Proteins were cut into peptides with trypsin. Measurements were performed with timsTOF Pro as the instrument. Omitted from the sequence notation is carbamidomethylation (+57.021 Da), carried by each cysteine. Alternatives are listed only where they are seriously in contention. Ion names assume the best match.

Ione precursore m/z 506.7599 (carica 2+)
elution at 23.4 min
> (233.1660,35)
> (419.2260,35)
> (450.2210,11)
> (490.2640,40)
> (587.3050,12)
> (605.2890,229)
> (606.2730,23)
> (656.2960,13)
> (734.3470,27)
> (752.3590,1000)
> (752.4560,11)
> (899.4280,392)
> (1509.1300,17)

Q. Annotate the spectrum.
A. 419.2260: y5, 490.2640: y6, 605.2890: y7, 899.4280: y9, 450.2210: y9^2, 752.3590: b7, 734.3470: b7-H2O, 233.1660: a2

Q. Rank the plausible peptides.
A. IFFDATGGGK (confident, 99%)